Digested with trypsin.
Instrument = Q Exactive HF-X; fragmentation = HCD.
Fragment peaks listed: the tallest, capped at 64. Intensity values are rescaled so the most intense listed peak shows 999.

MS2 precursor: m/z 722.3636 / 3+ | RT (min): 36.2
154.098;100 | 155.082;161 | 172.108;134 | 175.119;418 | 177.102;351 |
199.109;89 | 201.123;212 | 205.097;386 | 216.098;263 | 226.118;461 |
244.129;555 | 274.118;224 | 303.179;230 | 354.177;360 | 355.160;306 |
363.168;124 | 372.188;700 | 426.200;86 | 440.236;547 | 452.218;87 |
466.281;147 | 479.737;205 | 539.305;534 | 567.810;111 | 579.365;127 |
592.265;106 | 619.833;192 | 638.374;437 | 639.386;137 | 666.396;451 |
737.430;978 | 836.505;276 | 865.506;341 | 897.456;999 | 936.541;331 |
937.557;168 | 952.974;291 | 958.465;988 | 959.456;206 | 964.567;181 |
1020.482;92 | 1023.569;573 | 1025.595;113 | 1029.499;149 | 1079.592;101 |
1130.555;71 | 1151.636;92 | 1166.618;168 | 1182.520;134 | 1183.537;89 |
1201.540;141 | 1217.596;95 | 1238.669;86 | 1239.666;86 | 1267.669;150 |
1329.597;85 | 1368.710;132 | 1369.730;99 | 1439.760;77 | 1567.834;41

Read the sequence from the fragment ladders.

The precursor sits at m/z 722.3636 with charge 3+, so the neutral mass is 2164.069 Da.

y series, C-terminal end first, starting from the mass of water plus a proton (19.018):
y 466.281: +447.263 = residues left unassigned
y 579.365: +113.084 = L/I
y 666.396: +87.031 = S
y 737.430: +71.034 = A
y 836.505: +99.075 = V
y 964.567: +128.062 = Q
y 1079.592: +115.025 = perhaps D
y 1166.618: +87.026 = S
y 1267.669: +101.051 = T
y 1368.710: +101.041 = T
y 1439.760: +71.050 = A
y 1567.834: +128.074 = Q
Last y -> MH+ (whole peptide): 597.24 = residues left unassigned

b series, N-terminal end first, starting from the mass of a proton (1.007):
b2 244.129: +243.122 = a gap (could be D + K, or R + S, in either order)
b3 372.188: +128.059 = Q
b 1201.540: +829.352 = residues left unassigned
b 1329.597: +128.057 = Q

b 372.188 plus y 1567.834 differs from the neutral mass plus two protons by 226.06 = residues left unassigned

Reading, N- to C-terminus: (243.122 Da)Q(226.06 Da)QATTS(115.025 Da)QVASL(447.263 Da) (unresolved stretches are given as masses). L stands for leucine or isoleucine, which have the same mass.

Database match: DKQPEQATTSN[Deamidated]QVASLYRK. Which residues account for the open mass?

The gap of 243.122 is DK, calculated 243.122.
The gap of 226.06 is PE, calculated 226.095.
The gap of 115.025 is N[Deamidated], calculated 115.027.
The gap of 447.263 is YRK, calculated 447.259.
The whole peptide comes to 2164.076 Da, against 2164.069 measured.

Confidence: confident
Fragment matches: y3 = 466.281; y4 = 579.365; y5 = 666.396; y6 = 737.430; y7 = 836.505; y8 = 964.567; y9 = 1079.592; y10 = 1166.618; y11 = 1267.669; y12 = 1368.710; y13 = 1439.760; y14 = 1567.834; y16^2 = 897.456; b2 = 244.129; b3 = 372.188; b11 = 1201.540; b12 = 1329.597; y17-NH3^2 = 952.974; b2-H2O = 226.118; b3-H2O = 354.177; b3-NH3 = 355.160; b4-NH3 = 452.218; b11-H2O = 1183.537; b11-H2O^2 = 592.265; int(SL) = 201.123; int(PEQA) = 426.200